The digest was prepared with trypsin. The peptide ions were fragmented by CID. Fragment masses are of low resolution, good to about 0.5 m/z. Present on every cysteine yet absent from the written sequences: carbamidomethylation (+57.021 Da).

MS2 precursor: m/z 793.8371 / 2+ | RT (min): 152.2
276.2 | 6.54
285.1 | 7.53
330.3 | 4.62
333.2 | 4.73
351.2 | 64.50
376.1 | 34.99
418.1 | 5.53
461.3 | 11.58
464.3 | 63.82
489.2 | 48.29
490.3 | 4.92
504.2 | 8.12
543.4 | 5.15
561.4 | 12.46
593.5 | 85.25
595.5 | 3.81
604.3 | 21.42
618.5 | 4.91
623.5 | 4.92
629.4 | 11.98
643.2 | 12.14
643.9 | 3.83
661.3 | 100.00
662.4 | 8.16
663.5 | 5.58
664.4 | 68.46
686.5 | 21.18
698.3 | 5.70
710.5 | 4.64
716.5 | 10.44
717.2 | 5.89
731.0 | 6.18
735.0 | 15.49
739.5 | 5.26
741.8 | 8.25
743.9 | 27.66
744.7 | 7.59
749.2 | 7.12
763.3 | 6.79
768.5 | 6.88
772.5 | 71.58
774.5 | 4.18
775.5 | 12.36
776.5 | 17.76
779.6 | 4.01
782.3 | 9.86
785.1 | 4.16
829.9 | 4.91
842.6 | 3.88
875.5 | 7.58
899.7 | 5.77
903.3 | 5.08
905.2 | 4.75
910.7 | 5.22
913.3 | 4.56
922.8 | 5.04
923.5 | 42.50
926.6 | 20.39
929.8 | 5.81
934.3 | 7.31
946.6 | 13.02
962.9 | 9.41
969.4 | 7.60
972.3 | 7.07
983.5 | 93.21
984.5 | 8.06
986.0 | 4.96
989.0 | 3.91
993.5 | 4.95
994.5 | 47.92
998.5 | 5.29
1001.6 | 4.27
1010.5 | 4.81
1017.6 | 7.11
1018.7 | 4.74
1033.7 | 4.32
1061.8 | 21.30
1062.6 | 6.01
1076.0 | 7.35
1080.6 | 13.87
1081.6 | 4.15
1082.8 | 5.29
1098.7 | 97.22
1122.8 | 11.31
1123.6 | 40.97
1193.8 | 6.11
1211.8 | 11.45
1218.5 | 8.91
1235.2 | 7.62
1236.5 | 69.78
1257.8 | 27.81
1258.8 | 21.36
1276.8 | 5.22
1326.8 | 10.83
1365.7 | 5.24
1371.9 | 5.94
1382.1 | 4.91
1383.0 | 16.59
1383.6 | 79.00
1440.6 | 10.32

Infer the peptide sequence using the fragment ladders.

Neutral mass 1585.660 Da (precursor m/z 793.8371, 2+).

The y ladder begins at 19.018 (water plus a proton) and is read from the C-terminus:
y? 351.2: +332.2 = an open gap
y? 464.3: +113.1 = L/I
y? 593.5: +129.2 = E
y? 664.4: +70.9 = A
y? 926.6: +262.2 = a gap that may be D + F, or D + M(+15.99), or M + M, or V + Y (this step gives no order)
y? 983.5: +56.9 = G
y? 1098.7: +115.2 = D
y? 1211.8: +113.1 = L/I
y? 1326.8: +115.0 = D
Step from the final y ion to the whole peptide (MH+): 259.9 = a gap that may be E + M, or F + L/I, or L/I + M(+15.99), or P + Y (this step gives no order)

Stepping through the b ions from the N-terminus, beginning from a proton (1.007):
b? 376.1: +375.1 = an open gap
b? 489.2: +113.1 = L/I
b? 604.3: +115.1 = D
b? 661.3: +57.0 = G
b? 923.5: +262.2 = a gap that may be D + F, or D + M(+15.99), or M + M, or V + Y (this step gives no order)
b? 994.5: +71.0 = A
b? 1123.6: +129.1 = E
b? 1236.5: +112.9 = L/I
b? 1383.6: +147.1 = F
b? 1440.6: +57.0 = G
Whole peptide (MH+, less water) minus the last b ion: 128.1 = K/Q

Combined: <259.9>DLDG<262.2>AELFG(K/Q). These steps give only the mass of each gap. L = Leu or Ile.

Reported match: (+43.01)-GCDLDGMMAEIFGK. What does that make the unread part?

(+43.01)-GC(+57.02) accounts for the 259.9 gap (calc. 260.058).
MM accounts for the 262.2 gap (calc. 262.081).
Peptide mass: 1585.657 Da (calculated).

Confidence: 0.90
What each peak is: {"y3-H2O": 333.2, "y3": 351.2, "b3": 376.1, "a4": 461.3, "y4": 464.3, "b4": 489.2, "b4 iso1": 490.3, "y5": 593.5, "b5": 604.3, "b6-H2O": 643.2, "b6": 661.3, "b6 iso1": 662.4, "y6": 664.4, "y13-H2O++": 735.0, "y13++": 743.9, "b7-H2O": 774.5, "b8-H2O": 905.2, "b8": 923.5, "y8": 926.6, "y9": 983.5, "y9 iso1": 984.5, "b9": 994.5, "y10-H2O": 1080.6, "y10": 1098.7, "b10": 1123.6, "y11": 1211.8, "b11-H2O": 1218.5, "b11": 1236.5, "y12": 1326.8, "b12-H2O": 1365.7, "b12": 1383.6, "b13": 1440.6}